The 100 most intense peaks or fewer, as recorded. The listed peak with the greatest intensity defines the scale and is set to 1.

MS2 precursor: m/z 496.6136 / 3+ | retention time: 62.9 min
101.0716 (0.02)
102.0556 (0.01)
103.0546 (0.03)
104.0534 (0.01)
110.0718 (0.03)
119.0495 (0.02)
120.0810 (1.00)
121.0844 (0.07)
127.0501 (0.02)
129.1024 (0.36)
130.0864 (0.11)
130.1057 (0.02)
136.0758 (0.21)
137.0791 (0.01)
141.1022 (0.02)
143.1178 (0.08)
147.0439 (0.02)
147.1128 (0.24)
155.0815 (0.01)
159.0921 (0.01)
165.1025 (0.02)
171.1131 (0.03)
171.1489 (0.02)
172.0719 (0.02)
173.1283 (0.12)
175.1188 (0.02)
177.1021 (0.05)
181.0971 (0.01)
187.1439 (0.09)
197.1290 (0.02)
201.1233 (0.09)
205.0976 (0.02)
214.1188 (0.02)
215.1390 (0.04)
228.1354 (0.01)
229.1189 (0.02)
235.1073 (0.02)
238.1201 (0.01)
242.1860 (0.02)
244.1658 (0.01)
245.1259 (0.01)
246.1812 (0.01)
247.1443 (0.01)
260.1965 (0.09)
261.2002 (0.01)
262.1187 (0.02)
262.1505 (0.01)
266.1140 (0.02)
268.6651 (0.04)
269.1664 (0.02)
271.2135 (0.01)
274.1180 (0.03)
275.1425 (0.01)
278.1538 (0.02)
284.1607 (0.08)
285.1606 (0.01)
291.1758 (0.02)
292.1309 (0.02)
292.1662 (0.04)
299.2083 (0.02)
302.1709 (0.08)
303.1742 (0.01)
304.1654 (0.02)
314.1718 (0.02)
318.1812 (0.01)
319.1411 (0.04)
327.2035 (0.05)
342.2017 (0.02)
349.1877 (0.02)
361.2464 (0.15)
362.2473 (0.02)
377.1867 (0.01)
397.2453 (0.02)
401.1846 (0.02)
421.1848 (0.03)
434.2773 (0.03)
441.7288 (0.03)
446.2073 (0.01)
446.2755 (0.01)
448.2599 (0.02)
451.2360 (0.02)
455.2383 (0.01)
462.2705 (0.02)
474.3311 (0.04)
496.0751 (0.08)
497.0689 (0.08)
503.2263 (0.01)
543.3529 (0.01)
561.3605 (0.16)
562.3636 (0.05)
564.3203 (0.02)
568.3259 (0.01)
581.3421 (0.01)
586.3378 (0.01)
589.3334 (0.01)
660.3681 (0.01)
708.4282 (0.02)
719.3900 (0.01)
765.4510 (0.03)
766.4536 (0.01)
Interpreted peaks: {"120.0810": "imm(F)", "121.0844": "imm(F) isotope", "129.1024": "y1-H2O", "130.0864": "y1-NH3", "130.1057": "y1-H2O isotope", "136.0758": "imm(Y)", "137.0791": "imm(Y) isotope", "143.1178": "int GI-CO", "147.1128": "y1", "171.1131": "int GI", "172.0719": "int NG", "173.1283": "int SI-CO", "177.1021": "int GF-CO", "187.1439": "int IT-CO", "197.1290": "int IT-H2O", "201.1233": "int SI", "205.0976": "int GF", "215.1390": "int IT", "235.1073": "int FS", "242.1860": "y2-H2O", "260.1965": "y2", "261.2002": "y2 isotope", "262.1187": "int FN", "274.1180": "int GFS-H2O", "275.1425": "b2-NH3", "284.1607": "int SIT-H2O", "292.1309": "int GFS", "292.1662": "b2", "299.2083": "int KGI", "302.1709": "int SIT", "303.1742": "int SIT isotope", "318.1812": "int GIF", "319.1411": "int FNG", "349.1877": "b3", "361.2464": "y3", "362.2473": "y3 isotope", "434.2773": "a4", "446.2755": "int KGIF", "455.2383": "b8-H2O++", "462.2705": "b4", "474.3311": "y4", "543.3529": "y5-H2O", "561.3605": "y5", "562.3636": "y5 isotope", "708.4282": "y6", "765.4510": "y7", "766.4536": "y7 isotope"}
Matches: {"YKGIFNGFSITLK": 0.99}
Modified residues: none | Theoretical neutral mass: 1486.8184 Da | Backbone bonds with an ion: 10 of 12 | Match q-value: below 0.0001 | Protein match: Solute carrier family 25 member 3 (Slc25a3, Q8VEM8) | Protein positions: 95-107 | Observed mass: 1486.819 Da | Residues the ladder does not order: Y1-K2, F5-N6

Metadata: This sample is of Mus musculus origin. Experimental condition: strain: C57BL/6J; material: hippocampus; time: 7 days after status epilepticus induction. The protease here was trypsin. The mass spectrometer used for acquisition was Q Exactive.